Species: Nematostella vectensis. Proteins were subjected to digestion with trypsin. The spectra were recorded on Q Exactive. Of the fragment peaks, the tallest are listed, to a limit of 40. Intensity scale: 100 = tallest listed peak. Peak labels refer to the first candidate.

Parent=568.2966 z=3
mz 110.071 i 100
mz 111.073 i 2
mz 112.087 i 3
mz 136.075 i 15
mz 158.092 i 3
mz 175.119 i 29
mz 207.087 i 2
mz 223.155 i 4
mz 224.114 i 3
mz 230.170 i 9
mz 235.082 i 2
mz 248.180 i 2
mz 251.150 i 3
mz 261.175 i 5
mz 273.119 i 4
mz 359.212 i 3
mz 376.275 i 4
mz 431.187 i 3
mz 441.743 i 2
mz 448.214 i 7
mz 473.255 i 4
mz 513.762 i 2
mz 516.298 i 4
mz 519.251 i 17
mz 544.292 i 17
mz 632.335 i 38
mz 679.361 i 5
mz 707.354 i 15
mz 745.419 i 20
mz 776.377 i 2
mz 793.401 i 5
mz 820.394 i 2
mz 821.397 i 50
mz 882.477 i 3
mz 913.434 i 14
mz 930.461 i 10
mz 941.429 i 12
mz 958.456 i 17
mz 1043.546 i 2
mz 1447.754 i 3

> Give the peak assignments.
175.12 → y1+ +R
448.21 → y4+ +GTD
519.25 → y5+ +A
632.34 → y6+ +L
745.42 → y7+ +L
882.48 → y8+ +H
441.74 → y8++
359.21 → b1+ +[TMT6plex]-E
473.26 → b3+ +GG
544.29 → b4+ +A
707.35 → b5+ +Y
821.40 → b6+ +N
958.46 → b7+ +H
158.09 → y1-NH3+
273.12 → y2-NH3+
431.19 → y4-NH3+
941.43 → b7-NH3+
516.30 → a4+
679.36 → a5+
793.40 → a6+
930.46 → a7+
223.16 → internal HL-CO
251.15 → internal HL
110.07 → H immonium
112.09 → R-NH3 immonium
136.08 → Y immonium
230.17 → intact tag
111.07 → H immonium 13C

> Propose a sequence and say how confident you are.
[TMT6plex]-EGGAYNHLLAGTDR (prob. 99%)